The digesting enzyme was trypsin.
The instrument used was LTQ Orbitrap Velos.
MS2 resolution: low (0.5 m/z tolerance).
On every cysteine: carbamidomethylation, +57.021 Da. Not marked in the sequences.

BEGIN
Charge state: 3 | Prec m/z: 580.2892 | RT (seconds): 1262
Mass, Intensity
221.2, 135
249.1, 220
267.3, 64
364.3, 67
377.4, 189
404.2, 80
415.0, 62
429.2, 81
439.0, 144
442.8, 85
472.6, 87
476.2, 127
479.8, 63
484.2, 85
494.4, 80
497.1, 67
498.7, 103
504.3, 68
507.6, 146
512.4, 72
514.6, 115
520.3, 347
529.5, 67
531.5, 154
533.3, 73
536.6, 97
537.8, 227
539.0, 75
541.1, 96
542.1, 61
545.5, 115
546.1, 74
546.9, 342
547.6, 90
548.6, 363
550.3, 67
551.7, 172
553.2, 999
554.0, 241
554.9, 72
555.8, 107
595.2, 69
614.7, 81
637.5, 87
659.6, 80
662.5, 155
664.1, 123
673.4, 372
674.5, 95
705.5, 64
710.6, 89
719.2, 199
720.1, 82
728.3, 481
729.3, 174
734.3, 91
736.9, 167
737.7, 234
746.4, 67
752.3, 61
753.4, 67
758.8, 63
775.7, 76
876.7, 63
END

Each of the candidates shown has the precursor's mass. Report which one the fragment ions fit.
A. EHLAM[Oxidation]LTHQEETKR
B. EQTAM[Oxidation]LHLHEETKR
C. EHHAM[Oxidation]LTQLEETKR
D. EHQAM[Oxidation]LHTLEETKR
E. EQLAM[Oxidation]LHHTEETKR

It is D, EHQAM[Oxidation]LHTLEETKR. For the b and y ions, the match counts are 8 for A, 6 for B, 8 for C, 12 for D and 6 for E.

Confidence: 99%
Peak assignments:
b2-H2O 249.1
y3 404.2
y7^2 439.0
y8^2 507.6
y4 533.3
y10^2 637.5
y5 662.5
b12^2 719.2
y12^2 736.9